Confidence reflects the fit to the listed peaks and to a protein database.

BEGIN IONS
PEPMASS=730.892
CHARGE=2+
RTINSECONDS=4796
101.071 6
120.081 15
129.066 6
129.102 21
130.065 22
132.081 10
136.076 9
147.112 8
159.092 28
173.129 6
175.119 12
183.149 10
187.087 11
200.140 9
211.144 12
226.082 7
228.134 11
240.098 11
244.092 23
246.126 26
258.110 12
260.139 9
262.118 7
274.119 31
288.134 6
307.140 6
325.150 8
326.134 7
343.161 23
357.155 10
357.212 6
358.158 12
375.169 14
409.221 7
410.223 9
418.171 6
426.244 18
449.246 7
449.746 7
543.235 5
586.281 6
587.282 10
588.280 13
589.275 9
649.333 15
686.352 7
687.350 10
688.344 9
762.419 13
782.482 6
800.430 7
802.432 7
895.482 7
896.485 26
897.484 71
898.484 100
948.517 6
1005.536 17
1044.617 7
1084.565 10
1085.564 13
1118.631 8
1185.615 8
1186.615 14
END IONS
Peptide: QDVLGSVLGSMQVK - 99%
Molecular formula: C62H109N17O21S
Monoisotopic mass: 1459.7705 Da
Bonds covered: 7 of 13
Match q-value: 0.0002
Protein match: Sema domain-containing protein (DPMN_017319, A0A9D4S779)
Protein positions: 154-167
Species: Dreissena polymorpha
Precursor neutral mass: 1459.769 Da
Residues whose order the peaks leave open: Q1-D2, S6-V7, G9-V13
Assigned peaks:
  147.112 y1+
  649.333 y6+
  762.419 y7+
  948.517 y9+
  1005.536 y10+
  1118.631 y11+
  244.092 b2+
  343.161 b3+
  129.102 y1-H2O+
  357.212 y3-NH3+
  226.082 b2-H2O+
  325.150 b3-H2O+
  326.134 b3-NH3+
  101.071 a1+

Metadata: Organism of origin: Dreissena polymorpha. The proteins were cleaved with trypsin. Data acquired on Q Exactive HF.